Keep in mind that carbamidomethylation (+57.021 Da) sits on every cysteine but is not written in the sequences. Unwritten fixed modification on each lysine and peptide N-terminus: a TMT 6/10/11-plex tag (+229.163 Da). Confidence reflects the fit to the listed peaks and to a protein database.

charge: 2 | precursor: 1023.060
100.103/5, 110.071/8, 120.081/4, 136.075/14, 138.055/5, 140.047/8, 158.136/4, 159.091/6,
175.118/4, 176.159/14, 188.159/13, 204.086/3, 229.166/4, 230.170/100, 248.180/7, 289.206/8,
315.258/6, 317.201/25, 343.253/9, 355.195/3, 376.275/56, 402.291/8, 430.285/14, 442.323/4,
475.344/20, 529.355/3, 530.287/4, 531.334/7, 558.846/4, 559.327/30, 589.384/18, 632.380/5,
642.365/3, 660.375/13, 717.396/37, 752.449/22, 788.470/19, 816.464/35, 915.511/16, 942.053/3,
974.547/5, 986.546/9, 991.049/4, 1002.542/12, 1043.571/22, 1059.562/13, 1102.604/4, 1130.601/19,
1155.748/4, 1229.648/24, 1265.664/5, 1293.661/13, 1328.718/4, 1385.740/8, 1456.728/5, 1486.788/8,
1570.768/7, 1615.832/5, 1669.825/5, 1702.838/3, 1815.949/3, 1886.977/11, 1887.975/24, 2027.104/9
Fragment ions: 376.275 -> y1; 475.344 -> y2; 589.384 -> y3; 752.449 -> y4; 915.511 -> y5; 986.546 -> y6; 1043.571 -> y7; 1229.648 -> y8; 1328.718 -> y9; 1385.740 -> y10; 1486.788 -> y11; 1615.832 -> y12; 317.201 -> b1; 430.285 -> b2; 559.327 -> b3; 660.375 -> b4; 717.396 -> b5; 816.464 -> b6; 1002.542 -> b7; 1059.562 -> b8; 1130.601 -> b9; 1293.661 -> b10; 1456.728 -> b11; 1570.768 -> b12; 1669.825 -> b13; 642.365 -> b4-H2O; 289.206 -> a1; 402.291 -> a2; 531.334 -> a3; 632.380 -> a4; 788.470 -> a6; 974.547 -> a7; 1102.604 -> a9; 1265.664 -> a10; 136.075 -> immonium Y; 159.091 -> immonium W; 230.170 -> cleaved tag
Sequence: SLETGVWGAYYNVK (prob. 99%)
Chemical formula: C90[13C]8H147N19[15N]2O26 | Backbone bonds with an ion: 13 of 13 | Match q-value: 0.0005 | From protein: Formimidoyltransferase-cyclodeaminase (NEMVEDRAFT_v1g162049, A7RRV9) | Precursor neutral mass: 2044.105 Da | Order taken from the database: none

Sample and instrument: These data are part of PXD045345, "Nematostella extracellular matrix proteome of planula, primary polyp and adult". The analysed material came from Nematostella vectensis. Recorded for this sample: material: decellularized mesoglea (extracellular matrix). Proteins were cut into peptides with trypsin. These spectra were measured on Q Exactive.